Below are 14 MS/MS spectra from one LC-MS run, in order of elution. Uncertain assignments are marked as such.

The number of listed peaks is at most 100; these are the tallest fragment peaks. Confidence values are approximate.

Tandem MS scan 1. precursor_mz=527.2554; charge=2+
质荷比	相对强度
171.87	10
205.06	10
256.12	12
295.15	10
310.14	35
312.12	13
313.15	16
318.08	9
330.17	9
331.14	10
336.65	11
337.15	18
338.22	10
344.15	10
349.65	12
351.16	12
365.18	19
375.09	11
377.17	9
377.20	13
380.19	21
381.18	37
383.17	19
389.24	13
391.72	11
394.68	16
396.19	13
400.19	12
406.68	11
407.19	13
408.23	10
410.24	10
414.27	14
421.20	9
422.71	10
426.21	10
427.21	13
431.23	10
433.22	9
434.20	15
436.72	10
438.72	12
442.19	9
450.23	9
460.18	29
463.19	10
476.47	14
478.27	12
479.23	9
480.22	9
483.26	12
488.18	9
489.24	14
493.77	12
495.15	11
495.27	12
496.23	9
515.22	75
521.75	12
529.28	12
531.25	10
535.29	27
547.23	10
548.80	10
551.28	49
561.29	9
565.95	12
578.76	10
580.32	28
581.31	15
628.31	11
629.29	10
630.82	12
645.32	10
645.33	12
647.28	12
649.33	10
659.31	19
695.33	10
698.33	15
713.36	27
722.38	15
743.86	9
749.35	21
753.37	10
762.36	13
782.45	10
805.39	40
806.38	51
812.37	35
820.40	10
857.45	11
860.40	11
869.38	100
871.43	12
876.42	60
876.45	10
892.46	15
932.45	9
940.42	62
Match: IAGNM[Oxidation]GLAM[Dioxidation]K
Estimated confidence: highly likely
Peak identities:
310.14: y2+ +M[Dioxidation]K
381.18: y3+ +A
551.28: y5+ +GL
698.33: y6+ +M[Oxidation]
812.37: y7+ +N
869.38: y8+ +G
940.42: y9+ +A
805.39: y8-CH4SO+
876.42: y9-CH4SO+

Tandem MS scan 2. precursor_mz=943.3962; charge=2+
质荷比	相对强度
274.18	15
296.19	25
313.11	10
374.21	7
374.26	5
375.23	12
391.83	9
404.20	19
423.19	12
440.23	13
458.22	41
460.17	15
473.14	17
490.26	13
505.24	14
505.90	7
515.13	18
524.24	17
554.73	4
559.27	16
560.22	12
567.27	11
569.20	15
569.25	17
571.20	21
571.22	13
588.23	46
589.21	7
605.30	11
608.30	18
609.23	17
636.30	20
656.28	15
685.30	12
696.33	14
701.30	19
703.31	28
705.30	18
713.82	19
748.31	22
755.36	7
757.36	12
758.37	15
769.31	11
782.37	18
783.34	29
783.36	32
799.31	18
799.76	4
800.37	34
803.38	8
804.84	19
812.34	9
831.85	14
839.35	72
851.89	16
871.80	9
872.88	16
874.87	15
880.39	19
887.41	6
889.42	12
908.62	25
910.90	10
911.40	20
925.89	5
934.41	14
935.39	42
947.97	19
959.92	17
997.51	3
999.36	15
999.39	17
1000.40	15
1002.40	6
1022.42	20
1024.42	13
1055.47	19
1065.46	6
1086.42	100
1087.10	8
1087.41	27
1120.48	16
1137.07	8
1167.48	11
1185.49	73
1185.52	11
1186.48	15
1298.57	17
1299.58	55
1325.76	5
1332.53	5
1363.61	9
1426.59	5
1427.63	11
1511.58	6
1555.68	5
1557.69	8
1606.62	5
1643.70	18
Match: NESEQLVSC[Carbamidomethyl]SM[Oxidation]DDTVR
Estimated confidence: almost certain
Peak identities:
274.18: y2+ +VR
375.23: y3+ +T
490.26: y4+ +D
605.30: y5+ +D
839.35: y7+ +SM[Oxidation]
999.39: y8+ +C[Carbamidomethyl]
1086.42: y9+ +S
1185.49: y10+ +V
1298.57: y11+ +L
713.82: y12++ +Q
1555.68: y13+ +E
460.17: b4+
588.23: b5+ +Q
701.30: b6+ +L
800.37: b7+ +V
887.41: b8+ +S
1511.58: b13+
935.39: y8-CH4SO+
1022.42: y9-CH4SO+
1167.48: y10-H2O+
705.30: y12-NH3++
313.11: b3-H2O+
571.20: b5-NH3+
782.37: b7-H2O+
783.36: b7-NH3+
911.40: precursor-CH4SO++
934.41: precursor-H2O++
458.22: int. SEQL

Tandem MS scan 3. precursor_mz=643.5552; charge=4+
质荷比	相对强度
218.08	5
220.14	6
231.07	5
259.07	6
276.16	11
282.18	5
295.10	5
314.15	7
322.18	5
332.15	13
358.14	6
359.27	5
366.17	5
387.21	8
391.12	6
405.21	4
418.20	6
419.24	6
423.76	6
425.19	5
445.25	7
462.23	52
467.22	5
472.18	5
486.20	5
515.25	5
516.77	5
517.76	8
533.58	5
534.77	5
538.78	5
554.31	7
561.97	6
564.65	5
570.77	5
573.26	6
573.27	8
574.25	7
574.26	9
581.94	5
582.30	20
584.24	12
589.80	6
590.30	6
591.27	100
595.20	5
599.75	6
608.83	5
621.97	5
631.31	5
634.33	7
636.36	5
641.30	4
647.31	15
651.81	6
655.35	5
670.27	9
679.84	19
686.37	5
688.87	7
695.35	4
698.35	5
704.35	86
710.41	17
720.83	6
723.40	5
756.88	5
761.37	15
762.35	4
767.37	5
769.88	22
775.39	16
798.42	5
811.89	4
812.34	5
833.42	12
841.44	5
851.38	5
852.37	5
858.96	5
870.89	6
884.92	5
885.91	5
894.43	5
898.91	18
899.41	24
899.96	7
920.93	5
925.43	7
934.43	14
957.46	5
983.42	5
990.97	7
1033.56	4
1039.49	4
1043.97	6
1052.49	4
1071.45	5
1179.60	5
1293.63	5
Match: YPALHKPENQDIDW[Dioxidation]GALEGETR
Estimated confidence: highly likely
Peak identities:
276.16: y2+ +TR
405.21: y3+ +E
462.23: y4+ +G
591.27: y5+ +E
704.35: y6+ +L
775.39: y7+ +A
332.15: b3+ +YPA
445.25: b4+ +L
582.30: b5+ +H
710.41: b6+ +K
589.80: b10++
1293.63: b11+ +D
647.31: b11++
761.37: b13++ +ID
898.91: b15++ +W[Dioxidation]G
934.43: b16++ +A
990.97: b17++ +L
573.26: y5-H2O+
574.25: y5-NH3+
574.26: y10-H2O++
314.15: b3-H2O+
516.77: b9-H2O++
695.35: b12-NH3++
925.43: b16-H2O++
554.31: a5+
282.18: int. PAL
322.18: int. ALH
391.12: int. DW[Dioxidation]G
419.24: int. PALH
590.30: b10++ isotope
899.41: b15++ isotope

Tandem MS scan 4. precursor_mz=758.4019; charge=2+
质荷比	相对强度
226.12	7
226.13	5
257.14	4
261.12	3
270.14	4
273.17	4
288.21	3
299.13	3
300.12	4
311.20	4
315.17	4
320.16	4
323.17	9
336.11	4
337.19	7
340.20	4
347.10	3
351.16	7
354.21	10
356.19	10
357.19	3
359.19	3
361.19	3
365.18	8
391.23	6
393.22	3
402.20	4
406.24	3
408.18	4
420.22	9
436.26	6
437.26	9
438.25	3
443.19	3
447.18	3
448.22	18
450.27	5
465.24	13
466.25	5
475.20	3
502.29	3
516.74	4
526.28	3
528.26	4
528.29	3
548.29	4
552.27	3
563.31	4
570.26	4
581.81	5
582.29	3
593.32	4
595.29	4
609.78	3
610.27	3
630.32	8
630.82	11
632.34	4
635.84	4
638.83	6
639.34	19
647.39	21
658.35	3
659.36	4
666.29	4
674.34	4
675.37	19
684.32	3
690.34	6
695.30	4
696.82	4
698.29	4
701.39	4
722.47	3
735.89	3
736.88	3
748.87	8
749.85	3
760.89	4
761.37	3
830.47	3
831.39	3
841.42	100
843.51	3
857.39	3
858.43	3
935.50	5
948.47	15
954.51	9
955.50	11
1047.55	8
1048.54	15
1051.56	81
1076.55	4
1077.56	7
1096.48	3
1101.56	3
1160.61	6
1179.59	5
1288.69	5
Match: [Glu->pyro-Glu]-EKPQPIPYVYGSR
Estimated confidence: more likely than not
Peak identities:
841.42: y7+
954.51: y8+ +I
1051.56: y9+ +P
526.28: y9++
1179.59: y10+ +Q
638.83: y11++ +P
337.19: b3+ +[Glu->pyro-Glu]-EKP
465.24: b4+ +Q
675.37: b6+ +PI
935.50: b8+ +PY
630.32: y11-NH3++
320.16: b3-NH3+
448.22: b4-NH3+
658.35: b6-NH3+
647.39: a6+
323.17: int. PQP
354.21: int. KPQ
436.26: int. PQPI
630.82: y11-NH3++ isotope

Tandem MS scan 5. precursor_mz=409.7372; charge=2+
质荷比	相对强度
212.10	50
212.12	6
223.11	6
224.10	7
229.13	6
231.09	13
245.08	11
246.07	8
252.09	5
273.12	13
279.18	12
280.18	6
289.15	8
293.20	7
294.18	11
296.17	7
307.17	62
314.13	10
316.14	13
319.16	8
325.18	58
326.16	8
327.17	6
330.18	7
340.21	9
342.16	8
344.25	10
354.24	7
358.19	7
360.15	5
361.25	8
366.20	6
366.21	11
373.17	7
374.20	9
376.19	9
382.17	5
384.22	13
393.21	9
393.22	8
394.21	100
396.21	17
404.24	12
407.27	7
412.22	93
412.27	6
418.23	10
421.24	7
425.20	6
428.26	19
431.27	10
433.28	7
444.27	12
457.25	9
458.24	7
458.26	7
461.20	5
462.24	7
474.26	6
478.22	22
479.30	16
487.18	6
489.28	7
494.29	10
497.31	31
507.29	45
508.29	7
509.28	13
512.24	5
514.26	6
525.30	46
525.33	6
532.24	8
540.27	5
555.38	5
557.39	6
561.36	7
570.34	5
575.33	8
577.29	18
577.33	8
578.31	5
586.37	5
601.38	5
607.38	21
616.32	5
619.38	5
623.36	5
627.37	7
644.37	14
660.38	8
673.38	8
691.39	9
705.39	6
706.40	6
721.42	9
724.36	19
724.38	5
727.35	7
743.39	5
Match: QT[Dehydrated]ISLFK
Estimated confidence: more likely than not
Peak identities:
294.18: y2+ +FK
407.27: y3+ +L
494.29: y4+ +S
607.38: y5+ +I
212.10: b2+ +QT[Dehydrated]
325.18: b3+ +I
412.22: b4+ +S
525.30: b5+ +L
307.17: b3-H2O+
394.21: b4-H2O+
507.29: b5-H2O+
384.22: a4+
497.31: a5+

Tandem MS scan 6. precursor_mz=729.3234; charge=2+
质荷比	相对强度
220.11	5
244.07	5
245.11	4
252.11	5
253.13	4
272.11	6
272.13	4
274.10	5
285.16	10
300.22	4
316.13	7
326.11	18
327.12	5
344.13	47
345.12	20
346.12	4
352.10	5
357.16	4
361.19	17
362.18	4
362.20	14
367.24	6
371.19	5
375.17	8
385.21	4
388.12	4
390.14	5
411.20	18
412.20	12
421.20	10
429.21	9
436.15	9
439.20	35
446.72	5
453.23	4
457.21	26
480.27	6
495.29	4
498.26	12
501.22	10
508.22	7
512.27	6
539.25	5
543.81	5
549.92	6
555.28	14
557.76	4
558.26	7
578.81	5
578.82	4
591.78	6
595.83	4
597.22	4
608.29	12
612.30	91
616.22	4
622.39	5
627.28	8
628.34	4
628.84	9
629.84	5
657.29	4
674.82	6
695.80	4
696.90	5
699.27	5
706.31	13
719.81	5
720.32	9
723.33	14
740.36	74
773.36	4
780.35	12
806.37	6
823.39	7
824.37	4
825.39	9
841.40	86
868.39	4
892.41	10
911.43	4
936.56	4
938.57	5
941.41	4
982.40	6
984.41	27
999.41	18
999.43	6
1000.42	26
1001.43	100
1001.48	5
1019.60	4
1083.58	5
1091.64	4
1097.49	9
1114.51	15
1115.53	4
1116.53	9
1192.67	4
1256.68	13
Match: no peptide assigned

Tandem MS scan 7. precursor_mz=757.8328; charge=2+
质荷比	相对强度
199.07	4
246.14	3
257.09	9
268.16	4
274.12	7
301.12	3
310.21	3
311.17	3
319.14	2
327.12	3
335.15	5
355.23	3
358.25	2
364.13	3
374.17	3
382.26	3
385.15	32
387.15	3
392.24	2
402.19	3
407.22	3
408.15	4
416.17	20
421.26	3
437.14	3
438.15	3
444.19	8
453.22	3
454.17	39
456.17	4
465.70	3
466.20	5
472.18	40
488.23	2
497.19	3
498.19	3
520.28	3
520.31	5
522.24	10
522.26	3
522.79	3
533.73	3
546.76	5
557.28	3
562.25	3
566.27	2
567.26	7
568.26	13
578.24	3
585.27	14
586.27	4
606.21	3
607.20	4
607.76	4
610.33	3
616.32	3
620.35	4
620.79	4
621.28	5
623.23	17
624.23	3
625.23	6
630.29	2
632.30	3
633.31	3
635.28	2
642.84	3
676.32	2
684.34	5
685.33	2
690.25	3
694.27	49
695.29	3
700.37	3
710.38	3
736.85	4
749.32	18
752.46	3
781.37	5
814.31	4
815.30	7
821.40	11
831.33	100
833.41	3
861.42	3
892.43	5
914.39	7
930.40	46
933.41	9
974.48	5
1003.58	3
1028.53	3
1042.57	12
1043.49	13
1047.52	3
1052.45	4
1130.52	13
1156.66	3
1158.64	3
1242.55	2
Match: C[Carbamidomethyl]IQ[Ammonia-loss]SLVHAC[Carbamidomethyl]QC[Carbamidomethyl]R
Estimated confidence: more likely than not
Peak identities:
335.15: y2+ +C[Carbamidomethyl]R
623.23: y4+ +C[Carbamidomethyl]Q
694.27: y5+ +A
831.33: y6+ +H
416.17: y6++
930.40: y7+ +V
465.70: y7++
1043.49: y8+ +L
522.24: y8++
1130.52: y9+ +S
621.28: y10++ +Q[Ammonia-loss]
274.12: b2+ +C[Carbamidomethyl]I
385.15: b3+ +Q[Ammonia-loss]
472.18: b4+ +S
585.27: b5+ +L
684.34: b6+ +V
821.40: b7+ +H
892.43: b8+ +A
1052.45: b9+ +C[Carbamidomethyl]
606.21: y4-NH3+
814.31: y6-NH3+
454.17: b4-H2O+
567.26: b5-H2O+
444.19: a4+
749.32: precursor-NH3++
421.26: int. LVHA
497.19: int. HAC[Carbamidomethyl]Q

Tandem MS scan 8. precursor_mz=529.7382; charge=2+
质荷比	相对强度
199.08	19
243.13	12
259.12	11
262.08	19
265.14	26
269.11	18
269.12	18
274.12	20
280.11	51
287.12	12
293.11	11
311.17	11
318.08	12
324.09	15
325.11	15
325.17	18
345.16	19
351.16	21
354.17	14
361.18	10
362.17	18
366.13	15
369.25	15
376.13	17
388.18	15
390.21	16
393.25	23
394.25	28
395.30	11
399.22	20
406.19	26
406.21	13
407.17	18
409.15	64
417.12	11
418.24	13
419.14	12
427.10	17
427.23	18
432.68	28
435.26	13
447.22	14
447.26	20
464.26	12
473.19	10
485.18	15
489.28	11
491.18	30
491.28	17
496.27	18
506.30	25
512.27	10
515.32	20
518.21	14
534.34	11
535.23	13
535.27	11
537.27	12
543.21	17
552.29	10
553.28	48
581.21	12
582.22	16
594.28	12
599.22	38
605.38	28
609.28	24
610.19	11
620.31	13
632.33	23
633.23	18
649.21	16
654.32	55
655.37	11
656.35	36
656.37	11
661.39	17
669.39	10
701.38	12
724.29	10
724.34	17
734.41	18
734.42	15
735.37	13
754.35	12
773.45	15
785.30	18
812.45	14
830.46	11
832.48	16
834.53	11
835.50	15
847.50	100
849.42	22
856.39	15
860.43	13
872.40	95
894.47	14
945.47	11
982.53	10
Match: WW[Dioxidation]TC[Carbamidomethyl]FVK
Estimated confidence: about even
Peak identities:
393.25: y3+ +FVK
553.28: y4+ +C[Carbamidomethyl]
654.32: y5+ +T
872.40: y6+ +W[Dioxidation]
535.27: y4-H2O+

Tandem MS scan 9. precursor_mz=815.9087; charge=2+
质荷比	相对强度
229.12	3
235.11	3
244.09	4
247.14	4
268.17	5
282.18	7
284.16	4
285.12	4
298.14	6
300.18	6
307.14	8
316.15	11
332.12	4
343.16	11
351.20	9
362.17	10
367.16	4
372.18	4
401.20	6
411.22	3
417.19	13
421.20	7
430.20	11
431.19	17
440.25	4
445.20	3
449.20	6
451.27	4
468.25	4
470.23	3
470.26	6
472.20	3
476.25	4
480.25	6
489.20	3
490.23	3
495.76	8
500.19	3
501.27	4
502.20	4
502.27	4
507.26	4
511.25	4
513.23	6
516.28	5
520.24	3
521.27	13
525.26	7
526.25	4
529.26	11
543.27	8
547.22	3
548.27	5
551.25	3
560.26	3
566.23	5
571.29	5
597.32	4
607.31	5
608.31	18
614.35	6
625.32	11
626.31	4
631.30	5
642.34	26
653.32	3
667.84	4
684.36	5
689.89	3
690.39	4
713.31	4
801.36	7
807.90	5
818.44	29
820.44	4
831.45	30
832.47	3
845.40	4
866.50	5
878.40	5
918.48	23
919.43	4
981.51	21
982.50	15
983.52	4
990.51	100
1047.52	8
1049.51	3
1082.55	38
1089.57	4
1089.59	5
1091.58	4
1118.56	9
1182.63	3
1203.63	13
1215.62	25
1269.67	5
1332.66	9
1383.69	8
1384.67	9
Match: VFDSVTYPQLEGFK selected as M+1
Estimated confidence: almost certain
Peak identities:
351.20: y3+ +GFK
480.25: y4+ +E
818.44: y7+ +PQL
981.51: y8+ +Y
1082.55: y9+ +T
1383.69: y12+ +DSV
247.14: b2+ +VF
362.17: b3+ +D
449.20: b4+ +S
548.27: b5+ +V
401.20: y7-NH3++
626.31: y11-NH3++
431.19: b4-H2O+
631.30: b6-H2O+
468.25: int. PQLE
490.23: int. TYPQ
502.27: int. YPQL

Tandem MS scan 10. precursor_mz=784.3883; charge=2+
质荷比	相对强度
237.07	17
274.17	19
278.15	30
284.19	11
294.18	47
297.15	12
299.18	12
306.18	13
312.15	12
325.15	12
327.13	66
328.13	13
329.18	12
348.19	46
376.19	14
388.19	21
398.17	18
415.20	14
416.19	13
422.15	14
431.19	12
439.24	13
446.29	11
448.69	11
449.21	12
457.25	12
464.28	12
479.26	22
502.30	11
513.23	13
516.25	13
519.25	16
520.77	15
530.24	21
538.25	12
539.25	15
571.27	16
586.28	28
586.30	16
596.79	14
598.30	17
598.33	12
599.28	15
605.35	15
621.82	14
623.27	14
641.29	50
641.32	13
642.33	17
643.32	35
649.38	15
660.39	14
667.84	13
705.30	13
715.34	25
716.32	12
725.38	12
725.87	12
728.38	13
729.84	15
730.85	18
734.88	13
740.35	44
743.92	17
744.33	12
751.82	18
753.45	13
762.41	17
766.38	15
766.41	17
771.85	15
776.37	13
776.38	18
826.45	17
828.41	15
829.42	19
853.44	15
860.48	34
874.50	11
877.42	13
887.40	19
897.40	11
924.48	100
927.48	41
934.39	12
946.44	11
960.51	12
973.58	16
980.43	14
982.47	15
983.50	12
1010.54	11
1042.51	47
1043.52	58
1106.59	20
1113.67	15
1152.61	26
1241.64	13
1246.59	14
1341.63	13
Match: [Glu->pyro-Glu]-ESQAKDVIEEYFK
Estimated confidence: more likely than not
Peak identities:
294.18: y2+ +FK
457.25: y3+ +Y
586.28: y4+ +E
715.34: y5+ +E
828.41: y6+ +I
927.48: y7+ +V
1042.51: y8+ +D
1241.64: y10+ +AK
327.13: b3+ +[Glu->pyro-Glu]-ESQ
398.17: b4+ +A
641.29: b6+ +KD
740.35: b7+ +V
853.44: b8+ +I
982.47: b9+ +E
1152.61: y9-H2O+
623.27: b6-H2O+
312.15: b6-H2O++
422.15: int. EEY
1043.52: y8+ isotope

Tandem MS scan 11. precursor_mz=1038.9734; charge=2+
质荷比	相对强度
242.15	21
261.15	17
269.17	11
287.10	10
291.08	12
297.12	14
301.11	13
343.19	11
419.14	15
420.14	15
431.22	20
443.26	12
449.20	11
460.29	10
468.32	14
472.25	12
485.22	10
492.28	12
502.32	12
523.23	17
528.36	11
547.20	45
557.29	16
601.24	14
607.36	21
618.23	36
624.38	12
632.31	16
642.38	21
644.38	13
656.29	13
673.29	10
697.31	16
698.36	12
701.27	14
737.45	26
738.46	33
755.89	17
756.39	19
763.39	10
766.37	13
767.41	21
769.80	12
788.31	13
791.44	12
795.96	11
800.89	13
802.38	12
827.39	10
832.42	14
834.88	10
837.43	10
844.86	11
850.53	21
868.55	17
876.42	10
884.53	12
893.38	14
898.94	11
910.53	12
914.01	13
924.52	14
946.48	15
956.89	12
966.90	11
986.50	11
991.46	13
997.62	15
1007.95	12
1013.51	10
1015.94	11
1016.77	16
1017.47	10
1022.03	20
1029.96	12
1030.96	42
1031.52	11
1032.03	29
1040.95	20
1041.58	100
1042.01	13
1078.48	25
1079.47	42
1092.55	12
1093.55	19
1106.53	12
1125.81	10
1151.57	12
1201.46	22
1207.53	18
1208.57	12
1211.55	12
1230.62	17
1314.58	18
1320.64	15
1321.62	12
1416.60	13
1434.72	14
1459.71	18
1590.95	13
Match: C[Pyro-carbamidomethyl]FQQATEHSELTC[Carbamidomethyl]LLEK
Estimated confidence: about even
Peak identities:
502.32: y4+
763.39: y6+ +TC[Carbamidomethyl]
1092.55: y9+ +SEL
1459.71: y12+ +TEH
291.08: b2+ +C[Pyro-carbamidomethyl]F
419.14: b3+ +Q
547.20: b4+ +Q
618.23: b5+ +A
1201.46: b10+
601.24: b10++
788.31: b13++ +LTC[Carbamidomethyl]
844.86: b14++ +L
701.27: b6-H2O+
956.89: b16-H2O++
1029.96: precursor-H2O++

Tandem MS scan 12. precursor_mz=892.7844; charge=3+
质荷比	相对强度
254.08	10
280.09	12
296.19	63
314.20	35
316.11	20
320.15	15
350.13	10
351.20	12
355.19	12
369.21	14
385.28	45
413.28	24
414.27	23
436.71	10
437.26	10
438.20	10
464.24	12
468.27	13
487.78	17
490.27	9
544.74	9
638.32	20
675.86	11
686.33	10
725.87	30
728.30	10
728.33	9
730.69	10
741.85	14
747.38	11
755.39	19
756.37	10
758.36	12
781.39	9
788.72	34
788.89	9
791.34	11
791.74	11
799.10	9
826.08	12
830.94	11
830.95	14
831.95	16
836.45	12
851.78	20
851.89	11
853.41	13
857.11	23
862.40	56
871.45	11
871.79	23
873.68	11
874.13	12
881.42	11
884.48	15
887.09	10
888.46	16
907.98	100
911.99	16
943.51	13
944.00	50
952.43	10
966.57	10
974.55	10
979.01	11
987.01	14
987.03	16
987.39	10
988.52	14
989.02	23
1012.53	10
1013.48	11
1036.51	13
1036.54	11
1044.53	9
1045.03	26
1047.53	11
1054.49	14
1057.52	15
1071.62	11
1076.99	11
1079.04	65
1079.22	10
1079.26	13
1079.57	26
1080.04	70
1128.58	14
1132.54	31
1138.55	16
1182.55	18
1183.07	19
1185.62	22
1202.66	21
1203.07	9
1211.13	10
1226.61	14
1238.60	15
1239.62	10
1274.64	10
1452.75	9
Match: no reliable match

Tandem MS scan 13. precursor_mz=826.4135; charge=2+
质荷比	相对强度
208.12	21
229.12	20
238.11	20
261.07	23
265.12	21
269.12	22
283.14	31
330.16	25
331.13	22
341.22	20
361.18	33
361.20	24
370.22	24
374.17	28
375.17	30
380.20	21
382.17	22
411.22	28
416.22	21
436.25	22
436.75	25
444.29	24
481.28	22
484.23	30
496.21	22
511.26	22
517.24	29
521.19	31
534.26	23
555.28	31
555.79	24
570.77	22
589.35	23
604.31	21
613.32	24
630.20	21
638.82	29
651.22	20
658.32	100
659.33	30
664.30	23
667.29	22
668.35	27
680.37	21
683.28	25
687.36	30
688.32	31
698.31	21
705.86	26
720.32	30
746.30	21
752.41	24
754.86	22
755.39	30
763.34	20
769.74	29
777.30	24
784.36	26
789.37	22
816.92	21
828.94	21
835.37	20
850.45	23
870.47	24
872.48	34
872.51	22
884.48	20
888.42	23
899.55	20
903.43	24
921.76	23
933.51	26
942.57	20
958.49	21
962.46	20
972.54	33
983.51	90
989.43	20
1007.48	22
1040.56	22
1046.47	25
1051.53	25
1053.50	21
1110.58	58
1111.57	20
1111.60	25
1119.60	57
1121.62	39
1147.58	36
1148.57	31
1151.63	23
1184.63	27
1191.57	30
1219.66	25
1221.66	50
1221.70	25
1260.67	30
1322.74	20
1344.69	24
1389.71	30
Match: IPELSQSLDYIQVM[Oxidation]
Estimated confidence: less likely
Peak identities:
265.12: y2+ +VM[Oxidation]
784.36: y6+
668.35: b6+
755.39: b7+ +S
983.51: b9+ +LD
850.45: b8-H2O+

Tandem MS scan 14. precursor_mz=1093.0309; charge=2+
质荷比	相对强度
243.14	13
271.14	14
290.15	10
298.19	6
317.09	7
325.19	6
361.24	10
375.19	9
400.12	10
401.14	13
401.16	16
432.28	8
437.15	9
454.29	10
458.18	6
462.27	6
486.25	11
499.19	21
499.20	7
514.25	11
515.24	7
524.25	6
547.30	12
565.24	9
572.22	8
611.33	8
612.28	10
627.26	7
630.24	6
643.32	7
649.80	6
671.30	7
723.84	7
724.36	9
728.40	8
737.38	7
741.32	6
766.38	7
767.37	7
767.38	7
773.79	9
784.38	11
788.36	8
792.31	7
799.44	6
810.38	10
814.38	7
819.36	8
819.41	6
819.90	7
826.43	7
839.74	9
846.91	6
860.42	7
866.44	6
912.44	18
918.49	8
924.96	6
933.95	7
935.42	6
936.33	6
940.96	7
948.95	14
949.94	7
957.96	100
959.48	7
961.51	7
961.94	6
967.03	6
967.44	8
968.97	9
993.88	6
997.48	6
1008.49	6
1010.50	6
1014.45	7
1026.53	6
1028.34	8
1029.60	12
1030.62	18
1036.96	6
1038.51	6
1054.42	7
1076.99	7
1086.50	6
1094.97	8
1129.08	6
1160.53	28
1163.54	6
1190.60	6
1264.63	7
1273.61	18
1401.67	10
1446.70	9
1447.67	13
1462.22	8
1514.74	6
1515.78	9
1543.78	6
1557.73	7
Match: GNVPSSELQIYTW[Dioxidation]MDATLK
Estimated confidence: about even
Could also be: GNVPSSELQIYTWM[Dioxidation]DATLK [about even]
Too few site-determining ions to place the modification firmly.
Peak identities for the first candidate:
361.24: y3+ +TLK
432.28: y4+ +A
547.30: y5+ +D
997.48: y8+ +TW[Dioxidation]M
1160.53: y9+ +Y
1273.61: y10+ +I
1401.67: y11+ +Q
1514.74: y12+ +L
957.96: y16++
271.14: b3+ +GNV
671.30: b7+
784.38: b8+ +L
912.44: b9+ +Q
948.95: y16-H2O++
524.25: b6-H2O+
766.38: b8-H2O+
767.37: b8-NH3+
1008.49: b10-NH3+
243.14: a3+
401.16: int. PSSE

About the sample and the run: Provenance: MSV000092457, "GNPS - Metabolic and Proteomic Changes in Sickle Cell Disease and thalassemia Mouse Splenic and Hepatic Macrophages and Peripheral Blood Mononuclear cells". Organism: Mus musculus. Experimental condition: material: spleen macrophages; health: beta-thalassemia; genotype: Hbbth3/+ (heterozygous beta1/beta2 globin deletion). Digestion enzyme: trypsin. Acquisition was done on timsTOF Pro 2.